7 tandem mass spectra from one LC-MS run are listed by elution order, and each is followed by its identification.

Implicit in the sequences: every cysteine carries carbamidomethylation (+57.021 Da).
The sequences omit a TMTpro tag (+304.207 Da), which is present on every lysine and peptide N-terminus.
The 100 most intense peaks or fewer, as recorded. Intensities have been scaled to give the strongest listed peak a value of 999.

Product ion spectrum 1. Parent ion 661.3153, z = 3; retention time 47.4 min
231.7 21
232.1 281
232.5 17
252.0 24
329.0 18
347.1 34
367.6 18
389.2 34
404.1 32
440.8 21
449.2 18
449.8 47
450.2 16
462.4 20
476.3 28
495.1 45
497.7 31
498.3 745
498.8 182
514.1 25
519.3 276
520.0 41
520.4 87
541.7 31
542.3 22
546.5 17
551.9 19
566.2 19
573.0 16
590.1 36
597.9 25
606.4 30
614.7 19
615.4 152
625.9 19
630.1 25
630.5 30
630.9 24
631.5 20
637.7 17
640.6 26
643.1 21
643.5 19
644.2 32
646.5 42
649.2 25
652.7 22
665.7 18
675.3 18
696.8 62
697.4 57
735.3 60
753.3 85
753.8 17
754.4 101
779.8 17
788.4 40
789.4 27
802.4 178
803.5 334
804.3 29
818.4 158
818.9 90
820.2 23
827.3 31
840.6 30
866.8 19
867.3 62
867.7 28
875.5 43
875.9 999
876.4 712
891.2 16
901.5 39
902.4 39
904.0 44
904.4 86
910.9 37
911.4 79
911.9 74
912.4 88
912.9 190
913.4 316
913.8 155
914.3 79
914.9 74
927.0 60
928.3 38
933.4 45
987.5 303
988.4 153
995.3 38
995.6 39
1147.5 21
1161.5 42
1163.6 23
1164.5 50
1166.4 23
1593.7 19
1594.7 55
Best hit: RGYAAGDSFYNEDGR
Confidence: almost certain, 99%
Protein's organism: Streptomyces formicae
Peak labels: 875.9: b13 2+; 498.3: b7 2+; 987.5: y8; 232.1: y2; 818.4: b12 2+; 988.4: y8 isotope; 615.4: b9 2+; 904.4: b14 2+; 753.3: y6; 696.8: b10 2+; 995.6: b7; 590.1: y5; 347.1: y3; 541.7: b8 2+; 476.3: y4; 440.8: b6 2+

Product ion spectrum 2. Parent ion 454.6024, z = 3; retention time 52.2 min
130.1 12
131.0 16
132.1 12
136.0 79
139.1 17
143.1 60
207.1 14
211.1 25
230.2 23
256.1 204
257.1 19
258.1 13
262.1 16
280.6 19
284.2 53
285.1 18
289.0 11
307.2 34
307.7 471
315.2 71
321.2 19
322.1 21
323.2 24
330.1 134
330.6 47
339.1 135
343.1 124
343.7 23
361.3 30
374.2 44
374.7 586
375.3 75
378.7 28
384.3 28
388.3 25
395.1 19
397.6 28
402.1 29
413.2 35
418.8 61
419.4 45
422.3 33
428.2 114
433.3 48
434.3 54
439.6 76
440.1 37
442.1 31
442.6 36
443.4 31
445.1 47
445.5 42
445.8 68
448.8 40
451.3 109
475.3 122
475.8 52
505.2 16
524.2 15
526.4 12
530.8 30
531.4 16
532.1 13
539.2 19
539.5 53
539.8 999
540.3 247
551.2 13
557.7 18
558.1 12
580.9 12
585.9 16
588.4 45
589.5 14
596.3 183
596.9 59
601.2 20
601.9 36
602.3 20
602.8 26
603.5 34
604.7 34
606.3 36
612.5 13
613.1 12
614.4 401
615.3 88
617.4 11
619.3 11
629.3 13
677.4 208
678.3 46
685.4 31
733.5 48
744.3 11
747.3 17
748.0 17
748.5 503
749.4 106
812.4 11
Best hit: DVSAAYK
Confidence: highly likely, 95%
Protein's organism: Streptomyces formicae
Peak labels: 374.7: b5 2+; 748.5: b5; 307.7: y2 2+; 614.4: y2; 677.4: b4; 596.3: y2-H2O; 339.1: b4 2+; 330.1: b4-H2O 2+; 343.1: y3 2+; 451.3: y1; 749.4: b5 isotope; 615.3: y2 isotope; 136.0: imm(Y); 678.3: b4 isotope; 606.3: b3; 422.3: y5 2+; 685.4: y3

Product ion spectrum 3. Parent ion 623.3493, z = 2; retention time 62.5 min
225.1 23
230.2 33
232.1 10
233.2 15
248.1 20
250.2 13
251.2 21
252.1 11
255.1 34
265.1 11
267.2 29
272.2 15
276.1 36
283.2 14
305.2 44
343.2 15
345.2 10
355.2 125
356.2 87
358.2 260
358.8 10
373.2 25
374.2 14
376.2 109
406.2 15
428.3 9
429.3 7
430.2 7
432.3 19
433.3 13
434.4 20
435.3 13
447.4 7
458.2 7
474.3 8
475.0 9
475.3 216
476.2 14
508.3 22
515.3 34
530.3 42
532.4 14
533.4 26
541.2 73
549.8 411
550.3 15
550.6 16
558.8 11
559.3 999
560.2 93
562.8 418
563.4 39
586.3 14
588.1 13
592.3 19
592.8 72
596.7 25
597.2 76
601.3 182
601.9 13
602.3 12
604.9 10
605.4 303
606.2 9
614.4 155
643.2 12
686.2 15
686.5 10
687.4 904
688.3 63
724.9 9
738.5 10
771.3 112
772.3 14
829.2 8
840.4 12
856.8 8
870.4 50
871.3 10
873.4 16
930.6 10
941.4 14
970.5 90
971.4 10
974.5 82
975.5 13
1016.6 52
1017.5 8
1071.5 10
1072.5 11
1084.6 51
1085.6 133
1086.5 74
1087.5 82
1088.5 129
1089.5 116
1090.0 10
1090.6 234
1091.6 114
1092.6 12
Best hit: AVPDWTPR
Confidence: almost certain, 99%
Protein's organism: Streptomyces formicae
Peak labels: 559.3: y4; 687.4: b4; 475.3: b2; 614.4: parent-H2O 2+; 355.2: y3-H2O; 771.3: y6; 376.2: b1; 560.2: y4 isotope; 974.5: b6; 541.2: y4-H2O; 688.3: b4 isotope; 870.4: y7; 255.1: y2-NH3; 373.2: y3; 476.2: b2 isotope; 772.3: y6 isotope; 975.5: b6 isotope; 871.3: y7 isotope

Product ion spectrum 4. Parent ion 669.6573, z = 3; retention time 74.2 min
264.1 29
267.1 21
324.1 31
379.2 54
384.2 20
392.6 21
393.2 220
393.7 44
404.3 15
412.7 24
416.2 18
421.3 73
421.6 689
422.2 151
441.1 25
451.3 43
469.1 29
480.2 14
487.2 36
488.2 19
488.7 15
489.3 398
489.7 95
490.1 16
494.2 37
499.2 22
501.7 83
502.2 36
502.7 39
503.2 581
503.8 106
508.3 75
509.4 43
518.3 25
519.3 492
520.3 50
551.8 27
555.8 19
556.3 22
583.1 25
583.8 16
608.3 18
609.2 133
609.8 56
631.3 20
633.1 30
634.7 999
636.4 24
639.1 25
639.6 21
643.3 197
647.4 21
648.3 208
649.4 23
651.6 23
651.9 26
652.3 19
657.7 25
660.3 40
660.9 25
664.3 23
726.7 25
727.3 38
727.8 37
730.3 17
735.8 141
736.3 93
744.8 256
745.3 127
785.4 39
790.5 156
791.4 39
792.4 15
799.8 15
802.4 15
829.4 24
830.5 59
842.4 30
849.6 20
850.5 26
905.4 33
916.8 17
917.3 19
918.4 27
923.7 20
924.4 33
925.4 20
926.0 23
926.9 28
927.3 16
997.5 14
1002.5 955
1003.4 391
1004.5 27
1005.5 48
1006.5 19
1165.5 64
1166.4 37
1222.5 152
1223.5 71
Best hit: VDEHGYPDFSFYAR
Confidence: almost certain, 99%
Protein's organism: Streptomyces formicae
Peak labels: 1002.5: y8; 421.6: b5 2+; 503.2: b6 2+; 519.3: b2; 1003.4: y8 isotope; 744.8: y12 2+; 393.2: b4 2+; 648.3: b3; 643.3: y5; 790.5: y6; 1222.5: y10; 735.8: y12-H2O 2+; 609.2: b8 2+; 501.7: y8 2+; 1223.5: y10 isotope; 1165.5: y9; 520.3: b2 isotope; 1005.5: b6; 785.4: b4; 791.4: y6 isotope; 1166.4: y9 isotope; 905.4: y7; 842.4: b5; 551.8: b7 2+; 649.4: b3 isotope; 556.3: y4; 1006.5: b6 isotope; 404.3: b1

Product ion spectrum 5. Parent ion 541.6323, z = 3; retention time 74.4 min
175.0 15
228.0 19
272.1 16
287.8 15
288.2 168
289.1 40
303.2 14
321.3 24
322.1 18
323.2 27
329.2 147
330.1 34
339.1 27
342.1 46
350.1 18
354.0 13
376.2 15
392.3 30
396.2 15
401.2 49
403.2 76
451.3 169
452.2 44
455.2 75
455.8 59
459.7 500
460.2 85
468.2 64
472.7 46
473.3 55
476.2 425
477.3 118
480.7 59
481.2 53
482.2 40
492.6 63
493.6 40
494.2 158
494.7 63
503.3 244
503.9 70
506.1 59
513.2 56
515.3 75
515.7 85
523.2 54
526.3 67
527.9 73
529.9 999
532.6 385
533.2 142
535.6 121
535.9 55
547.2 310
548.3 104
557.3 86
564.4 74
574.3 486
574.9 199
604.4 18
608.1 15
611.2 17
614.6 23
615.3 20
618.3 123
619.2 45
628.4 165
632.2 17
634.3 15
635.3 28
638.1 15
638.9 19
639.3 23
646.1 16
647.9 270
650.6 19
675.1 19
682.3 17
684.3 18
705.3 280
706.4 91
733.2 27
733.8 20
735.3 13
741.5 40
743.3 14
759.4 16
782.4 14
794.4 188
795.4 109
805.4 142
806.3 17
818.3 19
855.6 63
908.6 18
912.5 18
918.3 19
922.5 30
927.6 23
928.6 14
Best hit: SVADQLSAAFPGR
Confidence: almost certain, 99%
Protein's organism: Streptomyces formicae
Peak labels: 529.9: b8-H2O 2+; 459.7: b6 2+; 574.3: b9 2+; 476.2: y4; 547.2: y5; 705.3: y7; 647.9: b10 2+; 503.3: b7 2+; 494.2: b7-H2O 2+; 329.2: y3; 805.4: b5; 618.3: y6; 535.6: parent-H2O 3+; 477.3: y4 isotope; 548.3: y5 isotope; 706.4: y7 isotope; 473.3: b2-H2O; 619.2: y6 isotope; 392.3: b1; 806.3: b5 isotope

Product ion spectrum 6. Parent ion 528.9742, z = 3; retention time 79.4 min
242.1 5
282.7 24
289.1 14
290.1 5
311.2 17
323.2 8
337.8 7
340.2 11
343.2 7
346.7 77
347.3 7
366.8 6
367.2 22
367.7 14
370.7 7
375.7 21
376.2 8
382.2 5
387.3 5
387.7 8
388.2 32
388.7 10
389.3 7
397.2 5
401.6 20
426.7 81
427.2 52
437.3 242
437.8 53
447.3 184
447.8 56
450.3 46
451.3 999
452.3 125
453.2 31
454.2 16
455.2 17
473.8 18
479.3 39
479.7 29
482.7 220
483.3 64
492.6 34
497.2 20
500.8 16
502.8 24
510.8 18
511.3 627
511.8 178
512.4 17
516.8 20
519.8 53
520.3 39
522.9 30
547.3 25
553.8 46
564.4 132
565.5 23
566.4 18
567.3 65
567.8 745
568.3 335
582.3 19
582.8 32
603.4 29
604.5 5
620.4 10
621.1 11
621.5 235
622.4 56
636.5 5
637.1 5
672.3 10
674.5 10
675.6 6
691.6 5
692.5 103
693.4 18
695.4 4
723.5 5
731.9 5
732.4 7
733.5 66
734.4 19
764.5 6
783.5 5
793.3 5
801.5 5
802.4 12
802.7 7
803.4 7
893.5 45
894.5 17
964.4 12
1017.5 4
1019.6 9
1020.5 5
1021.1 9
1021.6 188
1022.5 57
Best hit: ELWCAGLK
Confidence: almost certain, 99%
Protein's organism: Streptomyces formicae
Peak labels: 451.3: y1; 567.8: b7 2+; 511.3: b6 2+; 621.5: y3; 482.7: b5 2+; 1021.6: b6; 447.3: b4 2+; 564.4: y2; 452.3: y1 isotope; 692.5: y4; 426.7: y5 2+; 346.7: y4 2+; 733.5: b3; 1022.5: b6 isotope; 622.4: y3 isotope; 519.8: y6 2+; 893.5: b4; 603.4: y3-H2O; 547.3: b2; 565.5: y2 isotope; 734.4: b3 isotope; 693.4: y4 isotope; 894.5: b4 isotope; 604.5: y3-H2O isotope

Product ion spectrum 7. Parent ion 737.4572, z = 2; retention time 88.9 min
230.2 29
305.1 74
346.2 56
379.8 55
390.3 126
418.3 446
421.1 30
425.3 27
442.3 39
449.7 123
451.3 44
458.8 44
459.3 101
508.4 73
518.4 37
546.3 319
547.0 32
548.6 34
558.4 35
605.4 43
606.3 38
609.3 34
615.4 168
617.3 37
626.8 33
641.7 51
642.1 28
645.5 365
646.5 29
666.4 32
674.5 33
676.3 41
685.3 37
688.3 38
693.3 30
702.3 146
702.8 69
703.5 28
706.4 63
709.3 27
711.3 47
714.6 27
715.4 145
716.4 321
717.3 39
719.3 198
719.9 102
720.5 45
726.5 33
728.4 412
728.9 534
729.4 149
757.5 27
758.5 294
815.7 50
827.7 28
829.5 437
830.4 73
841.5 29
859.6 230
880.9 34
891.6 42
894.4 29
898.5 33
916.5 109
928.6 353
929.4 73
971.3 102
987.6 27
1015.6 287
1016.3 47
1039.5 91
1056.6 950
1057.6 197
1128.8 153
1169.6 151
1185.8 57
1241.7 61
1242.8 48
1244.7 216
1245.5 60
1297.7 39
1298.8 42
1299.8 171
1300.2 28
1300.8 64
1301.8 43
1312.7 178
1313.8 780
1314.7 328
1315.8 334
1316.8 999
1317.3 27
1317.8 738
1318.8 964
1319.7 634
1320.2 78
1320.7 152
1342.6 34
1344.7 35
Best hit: LQVLTGVLGNR
Confidence: almost certain, 99%
Protein's organism: Streptomyces formicae
Peak labels: 1056.6: y10; 728.9: parent-H2O 2+; 418.3: b1; 829.5: y8; 645.5: b3; 928.6: y9; 716.4: y7; 546.3: b2; 758.5: b4; 1015.6: b7; 859.6: b5; 1057.6: y10 isotope; 1299.8: b10; 615.4: y6; 1128.8: b8; 390.3: a1; 916.5: b6; 459.3: y4; 1039.5: y10-NH3; 929.4: y9 isotope; 830.4: y8 isotope; 1185.8: b9; 346.2: y3; 717.3: y7 isotope; 442.3: y4-NH3; 518.4: a2; 617.3: a3; 558.4: y5; 898.5: b6-H2O; 841.5: b5-H2O; 646.5: b3 isotope; 987.6: a7

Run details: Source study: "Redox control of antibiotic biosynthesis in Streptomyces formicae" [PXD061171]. Organism(s): Streptomyces formicae. Digestion enzyme: trypsin. MS2 spectra: CID, acquired on Orbitrap Eclipse. Fragment m/z values are accurate only to about 0.5.